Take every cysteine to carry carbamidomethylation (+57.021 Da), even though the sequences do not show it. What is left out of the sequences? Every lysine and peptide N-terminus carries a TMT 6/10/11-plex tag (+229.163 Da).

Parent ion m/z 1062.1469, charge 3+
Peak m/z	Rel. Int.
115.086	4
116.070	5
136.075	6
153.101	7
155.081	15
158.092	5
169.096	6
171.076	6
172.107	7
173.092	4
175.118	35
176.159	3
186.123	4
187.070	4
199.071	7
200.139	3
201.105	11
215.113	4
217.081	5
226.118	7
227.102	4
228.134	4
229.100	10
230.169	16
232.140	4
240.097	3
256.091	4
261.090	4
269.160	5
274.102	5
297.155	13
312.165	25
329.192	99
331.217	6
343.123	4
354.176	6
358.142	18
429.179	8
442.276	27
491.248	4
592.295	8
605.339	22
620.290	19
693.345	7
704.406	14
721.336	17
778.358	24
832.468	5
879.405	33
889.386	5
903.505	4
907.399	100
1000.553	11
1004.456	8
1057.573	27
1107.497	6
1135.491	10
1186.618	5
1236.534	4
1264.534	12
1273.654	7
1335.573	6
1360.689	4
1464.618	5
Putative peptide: TCETGEPMEAESGDTSSEGPAQVYLPGR, 0.99
PTMs: only the fixed ones
Formula: C128[13C]4H207N34[15N]O52S2
Error: +0.4 ppm
Matched intensity: 93%
Backbone bonds with an ion: 24 of 27
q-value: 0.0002
Protein: Glutamate-rich WD repeat-containing protein 1 (GRWD1, Q9BQ67)
Location: 10-37
Observed mass: 3183.419 Da
Annotation:
* 136.08 = immonium Y
* 155.08 = GP internal
* 158.09 = y1-NH3
* 169.10 = PA internal
* 175.12 = y1
* 187.07 = GE internal
* 199.07 = ES-H2O internal
* 200.14 = QV-CO internal
* 201.11 = PM-CO internal
* 215.11 = y2-NH3
* 217.08 = ES internal
* 226.12 = GPA internal
* 227.10 = EP internal
* 228.13 = QV internal
* 229.10 = PM internal
* 230.17 = tag ion
* 232.14 = y2
* 256.09 = ESG-H2O internal
* 261.09 = ME internal
* 274.10 = ESG internal
* 297.16 = PAQ internal
* 312.17 = y3-NH3
* 329.19 = y3
* 331.22 = b1
* 354.18 = GPAQ internal
* 358.14 = EPM internal
* 429.18 = PMEA internal
* 442.28 = y4
* 491.25 = b2
* 592.30 = a3
* 605.34 = y5
* 620.29 = b3
* 693.35 = a4
* 704.41 = y6
* 721.34 = b4
* 778.36 = b5
* 832.47 = y7
* 879.41 = a6
* 889.39 = b6-H2O
* 903.51 = y8
* 907.40 = b6
* 1000.55 = y9
* 1004.46 = b7
* 1057.57 = y10
* 1107.50 = a8
* 1135.49 = b8
* 1186.62 = y11
* 1236.53 = a9
* 1264.53 = b9
* 1273.65 = y12
* 1335.57 = b10
* 1360.69 = y13
* 1464.62 = b11

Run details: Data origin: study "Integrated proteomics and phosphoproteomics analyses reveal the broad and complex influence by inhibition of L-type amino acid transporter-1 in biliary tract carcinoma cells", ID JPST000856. The biological material was derived from Homo sapiens. The sample: strain: KKU-100; material: biliary tract cancer cells; extract: whole proteome. Digestion protease: trypsin. Which instrument? Q Exactive.